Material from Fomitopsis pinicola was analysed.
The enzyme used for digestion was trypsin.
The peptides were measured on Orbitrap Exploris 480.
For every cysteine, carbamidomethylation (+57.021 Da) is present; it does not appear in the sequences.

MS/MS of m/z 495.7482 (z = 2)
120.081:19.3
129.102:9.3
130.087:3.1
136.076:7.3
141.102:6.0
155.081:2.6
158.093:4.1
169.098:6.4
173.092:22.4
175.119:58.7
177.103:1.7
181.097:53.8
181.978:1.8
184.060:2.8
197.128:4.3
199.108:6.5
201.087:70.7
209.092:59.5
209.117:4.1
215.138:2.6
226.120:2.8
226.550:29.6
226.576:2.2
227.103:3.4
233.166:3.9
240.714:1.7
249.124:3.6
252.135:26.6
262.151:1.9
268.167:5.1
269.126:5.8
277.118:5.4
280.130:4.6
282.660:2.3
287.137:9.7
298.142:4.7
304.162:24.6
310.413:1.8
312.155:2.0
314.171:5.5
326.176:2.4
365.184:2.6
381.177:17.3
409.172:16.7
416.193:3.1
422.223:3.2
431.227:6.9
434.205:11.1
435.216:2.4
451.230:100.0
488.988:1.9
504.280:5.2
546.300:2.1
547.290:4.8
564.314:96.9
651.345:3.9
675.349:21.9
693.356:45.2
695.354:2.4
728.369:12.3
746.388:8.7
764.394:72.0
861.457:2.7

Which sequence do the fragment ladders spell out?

With m/z 495.7482 and charge 2+, the precursor has a neutral mass of 989.482 Da.

Here is the y series, read from the C-terminus and starting from water plus a proton (19.018):
y1 175.119: +156.101 = R
y2 304.162: +129.043 = E
y3 451.230: +147.068 = F
y4 564.314: +113.084 = L/I
y5 693.356: +129.042 = E
y6 764.394: +71.038 = A
MH+ minus the last y ion: 226.10 = possibly E + P (order not shown)

b series, read from the N-terminus, beginning at a proton (1.007):
b2 227.103: +226.096 = possibly E + P (order not shown)
b3 298.142: +71.039 = A

The steps fix {226.096}AELFER, where a mass stands for residues that they leave open. Mass does not tell L from I, so L stands for either.

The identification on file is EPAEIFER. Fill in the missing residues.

226.096: EP, 226.095 by calculation
Calculated mass 989.482 Da; observed 989.482 Da.

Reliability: 0.99
Matched peaks: immonium F = 120.081 | internal PA-CO = 141.102 | y1-NH3 = 158.093 | internal PA = 169.098 | internal AE-CO = 173.092 | y1 = 175.119 | a2 = 199.108 | internal AE = 201.087 | b2-H2O = 209.092 | b2 = 227.103 | internal FE-CO = 249.124 | internal FE = 277.118 | b3-H2O = 280.130 | y4 2+ = 282.660 | y2-NH3 = 287.137 | b3 = 298.142 | y2 = 304.162 | internal AEI = 314.171 | b4-H2O = 409.172 | y7-H2O 2+ = 422.223 | y7 2+ = 431.227 | y3-NH3 = 434.205 | y3 = 451.230 | y4-H2O = 546.300 | y4-NH3 = 547.290 | y4 = 564.314 | y5-H2O = 675.349 | y5 = 693.356 | y6-H2O = 746.388 | y6 = 764.394